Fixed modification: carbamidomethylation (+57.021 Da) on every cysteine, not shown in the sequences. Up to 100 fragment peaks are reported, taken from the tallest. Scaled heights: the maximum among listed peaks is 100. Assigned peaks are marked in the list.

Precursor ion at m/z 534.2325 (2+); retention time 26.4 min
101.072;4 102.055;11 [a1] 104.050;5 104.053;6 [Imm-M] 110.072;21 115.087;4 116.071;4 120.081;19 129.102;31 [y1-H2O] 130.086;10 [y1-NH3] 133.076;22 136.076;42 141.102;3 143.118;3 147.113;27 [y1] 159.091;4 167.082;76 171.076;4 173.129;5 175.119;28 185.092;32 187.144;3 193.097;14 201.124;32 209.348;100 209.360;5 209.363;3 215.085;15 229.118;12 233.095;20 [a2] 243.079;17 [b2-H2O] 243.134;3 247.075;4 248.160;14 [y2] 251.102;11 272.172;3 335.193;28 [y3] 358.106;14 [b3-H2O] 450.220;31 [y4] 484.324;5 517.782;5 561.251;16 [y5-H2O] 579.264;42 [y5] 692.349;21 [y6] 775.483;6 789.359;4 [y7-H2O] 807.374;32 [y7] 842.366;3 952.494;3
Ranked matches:
  EMDLEDSTK | almost certain
Mods: none | Formula: C42H70N10O20S | Calculated mass: 1066.4489 Da | Intensity explained: 39% | Bonds covered: 7 of 8 | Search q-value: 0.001 | Residues the ladder does not order: E1-M2

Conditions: Biological source: Macrostomum lignano. The sample: strain: DV1; material: tail tissue; extract: deglycosylated. The protease used was trypsin. MS2 spectra: HCD, acquired on Q Exactive.